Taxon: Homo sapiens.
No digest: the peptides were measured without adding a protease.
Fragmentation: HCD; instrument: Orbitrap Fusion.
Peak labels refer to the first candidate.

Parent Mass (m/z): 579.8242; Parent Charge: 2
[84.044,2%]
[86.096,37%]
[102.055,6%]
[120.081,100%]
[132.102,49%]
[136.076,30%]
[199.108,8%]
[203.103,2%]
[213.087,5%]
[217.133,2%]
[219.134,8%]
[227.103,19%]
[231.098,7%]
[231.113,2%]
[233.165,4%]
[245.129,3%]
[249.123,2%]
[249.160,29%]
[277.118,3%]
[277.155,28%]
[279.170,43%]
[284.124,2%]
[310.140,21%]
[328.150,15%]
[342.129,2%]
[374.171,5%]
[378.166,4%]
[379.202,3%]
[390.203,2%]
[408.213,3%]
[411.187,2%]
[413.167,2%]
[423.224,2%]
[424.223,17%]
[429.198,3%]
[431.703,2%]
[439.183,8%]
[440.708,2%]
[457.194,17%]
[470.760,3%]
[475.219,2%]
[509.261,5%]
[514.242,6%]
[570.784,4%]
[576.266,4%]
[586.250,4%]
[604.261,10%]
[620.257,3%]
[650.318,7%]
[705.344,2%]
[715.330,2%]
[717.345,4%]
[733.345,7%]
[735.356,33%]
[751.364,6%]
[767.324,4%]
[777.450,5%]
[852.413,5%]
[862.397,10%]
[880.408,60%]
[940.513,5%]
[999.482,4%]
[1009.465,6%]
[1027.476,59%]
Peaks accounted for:
y1: 132.102
y2: 219.134
b7: 777.450
b8: 940.513
imm(Q-NH3): 84.044
imm(L/I): 86.096
imm(Y): 136.076
Proposed sequence: QLLPDPLYSL
Probability: 0.45
Competing matches: TPEWLSLISI (0.10); other (0.45)
Another sequence also explains some of the peaks.
Measured neutral mass: 1157.634 Da
Another precursor seems to contribute: YLFPETEFI, 2+, precursor 579.79. Ions: b2 277.155, y2 279.170, y3 408.213, b3 424.223, y4 509.261, b5 650.318, y6 735.356, b6 751.364, b7 880.408, b8 1027.476